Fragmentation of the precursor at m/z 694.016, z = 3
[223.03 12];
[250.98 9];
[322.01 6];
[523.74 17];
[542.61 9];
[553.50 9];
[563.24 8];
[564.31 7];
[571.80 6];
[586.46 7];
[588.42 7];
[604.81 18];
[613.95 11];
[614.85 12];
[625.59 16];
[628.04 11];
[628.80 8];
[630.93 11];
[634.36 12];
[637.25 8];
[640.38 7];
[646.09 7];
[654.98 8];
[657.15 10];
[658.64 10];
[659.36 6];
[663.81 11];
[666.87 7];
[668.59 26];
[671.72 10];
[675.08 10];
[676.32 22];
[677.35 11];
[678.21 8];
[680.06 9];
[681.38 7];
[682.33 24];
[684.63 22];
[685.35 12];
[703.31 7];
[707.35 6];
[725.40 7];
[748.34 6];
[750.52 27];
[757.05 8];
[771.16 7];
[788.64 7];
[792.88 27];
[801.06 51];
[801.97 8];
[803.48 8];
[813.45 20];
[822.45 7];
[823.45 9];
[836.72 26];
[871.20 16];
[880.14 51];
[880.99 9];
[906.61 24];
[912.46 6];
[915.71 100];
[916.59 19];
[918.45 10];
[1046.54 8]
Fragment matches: y7 at 822.45; y9 at 1046.54; y9++ at 523.74; y13++ at 750.52; y14++ at 801.06; y15++ at 836.72; y16++ at 880.14; y17++ at 915.71; b2 at 250.98; b3 at 322.01; b11++ at 586.46; b13++ at 703.31; b6-H2O at 563.24; a2 at 223.03
Best match: SYASATPNLEHSFSSIQLK
P(correct): 99%
Theoretical neutral mass: 2079.0273 Da
Explained intensity: 37%
Cleavages seen: 9 of 18
Observed mass: 2079.026 Da
Order taken from the database: S1-Y2, P7-E10, S14-K19

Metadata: Proteins were digested with trypsin. Tandem mass spectra were obtained by CID. Expect fragment mass errors of up to 0.5 m/z.